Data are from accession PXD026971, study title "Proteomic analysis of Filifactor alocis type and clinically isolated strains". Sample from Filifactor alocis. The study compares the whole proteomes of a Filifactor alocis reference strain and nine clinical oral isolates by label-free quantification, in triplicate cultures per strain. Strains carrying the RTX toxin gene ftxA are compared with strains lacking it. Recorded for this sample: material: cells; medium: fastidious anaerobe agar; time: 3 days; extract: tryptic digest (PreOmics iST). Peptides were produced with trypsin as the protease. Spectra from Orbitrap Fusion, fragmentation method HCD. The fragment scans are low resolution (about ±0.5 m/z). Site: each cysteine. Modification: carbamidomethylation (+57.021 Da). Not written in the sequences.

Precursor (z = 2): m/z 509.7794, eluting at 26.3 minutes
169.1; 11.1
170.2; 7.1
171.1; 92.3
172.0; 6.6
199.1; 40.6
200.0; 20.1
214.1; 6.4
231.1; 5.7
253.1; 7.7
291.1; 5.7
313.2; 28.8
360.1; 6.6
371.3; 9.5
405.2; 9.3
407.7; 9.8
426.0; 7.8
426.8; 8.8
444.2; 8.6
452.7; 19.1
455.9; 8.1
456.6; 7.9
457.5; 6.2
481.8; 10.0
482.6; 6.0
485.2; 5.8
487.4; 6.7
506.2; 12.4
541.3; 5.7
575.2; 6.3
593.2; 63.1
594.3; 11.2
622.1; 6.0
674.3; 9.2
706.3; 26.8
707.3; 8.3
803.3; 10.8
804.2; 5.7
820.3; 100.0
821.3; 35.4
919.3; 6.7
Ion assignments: 291.1 is y3 +SGK; 405.2 is y4 +N; 506.2 is y5 +T; 593.2 is y6 +S; 706.3 is y7 +I; 820.3 is y8 +N; 919.3 is y9 +V; 199.1 is b2 +VV; 313.2 is b3 +N; 575.2 is y6-H2O; 803.3 is y8-NH3; 171.1 is a2; 485.2 is a5; 594.3 is y6 13C; 707.3 is y7 13C; 804.2 is y8-NH3 13C; 821.3 is y8 13C
Best match: VVNISTNSGK (confident)
Calculated mass: 1017.5455 Da; Explained intensity: 70%; Bond coverage: 7 of 9; Protein: Uncharacterized protein (HMPREF0389_01067, D6GQU2); Location: 45-54; Organism: Filifactor alocis; Observed mass: 1017.544 Da; Order not fixed by the main ion series: S8-K10